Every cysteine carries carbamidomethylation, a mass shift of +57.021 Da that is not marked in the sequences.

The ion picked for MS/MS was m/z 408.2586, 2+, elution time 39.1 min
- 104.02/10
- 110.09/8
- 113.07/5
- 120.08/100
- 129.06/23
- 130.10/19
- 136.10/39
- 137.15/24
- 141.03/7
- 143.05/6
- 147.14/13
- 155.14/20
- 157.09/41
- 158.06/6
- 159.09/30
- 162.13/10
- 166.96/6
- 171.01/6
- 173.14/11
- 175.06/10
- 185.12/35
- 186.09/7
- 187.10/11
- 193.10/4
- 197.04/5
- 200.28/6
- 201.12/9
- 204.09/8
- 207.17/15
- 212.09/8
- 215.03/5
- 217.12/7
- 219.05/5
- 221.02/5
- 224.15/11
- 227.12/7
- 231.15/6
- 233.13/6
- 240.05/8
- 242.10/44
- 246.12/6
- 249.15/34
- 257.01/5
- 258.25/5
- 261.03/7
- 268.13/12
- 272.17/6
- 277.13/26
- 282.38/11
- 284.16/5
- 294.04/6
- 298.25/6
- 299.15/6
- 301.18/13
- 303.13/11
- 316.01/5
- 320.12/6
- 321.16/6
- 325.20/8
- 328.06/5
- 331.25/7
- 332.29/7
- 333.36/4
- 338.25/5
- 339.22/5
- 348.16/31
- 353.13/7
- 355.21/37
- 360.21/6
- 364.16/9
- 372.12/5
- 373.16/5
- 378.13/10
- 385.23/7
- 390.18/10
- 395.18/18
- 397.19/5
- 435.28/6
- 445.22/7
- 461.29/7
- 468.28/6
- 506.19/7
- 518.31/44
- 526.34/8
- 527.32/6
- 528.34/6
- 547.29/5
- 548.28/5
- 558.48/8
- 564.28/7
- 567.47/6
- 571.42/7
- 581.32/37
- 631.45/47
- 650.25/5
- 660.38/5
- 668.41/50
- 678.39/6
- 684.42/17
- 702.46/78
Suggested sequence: IAIYLSK[Label:13C(6)15N(2)]
How sure: 99%
Runners-up: none
Mods: a heavy SILAC label on K7; Elemental formula: C33[13C]6H66N6[15N]2O10; Monoisotopic mass: 814.5044 Da; Error: -2.1 ppm; Share of listed intensity explained: 32%; Bond coverage: 6 of 6; Protein: HEAT repeat-containing protein 1 (HEATR1, Q9H583); Neutral mass: 814.503 Da; Order not shown by the fragments: none
Identified fragments:
y1: 155.14
y2: 242.10
y3: 355.21
y4: 518.31
y5: 631.45
y6: 702.46
b2: 185.12
b3: 298.25
b4: 461.29
y2-H2O: 224.15
y3-NH3: 338.25
y6-H2O: 684.42
a2: 157.09
imm. Y: 136.10

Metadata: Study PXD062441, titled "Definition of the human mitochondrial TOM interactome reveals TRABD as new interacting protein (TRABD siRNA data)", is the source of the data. Origin (species): Homo sapiens. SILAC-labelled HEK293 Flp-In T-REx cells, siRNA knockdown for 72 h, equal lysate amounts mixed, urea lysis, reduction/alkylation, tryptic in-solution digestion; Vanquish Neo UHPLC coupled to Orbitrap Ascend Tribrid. Experimental condition: strain: HEK293 Flp-In T-REx; material: whole cell lysate; medium: SILAC DMEM high glucose with 10% dialyzed FBS; time: 72 h after siRNA transfection; silac mix: TRABD siRNA versus non-targeting siRNA. The proteins underwent trypsin digestion. Fragmentation was carried out by HCD, with Orbitrap Ascend as the instrument. Expect fragment mass errors of up to 0.5 m/z.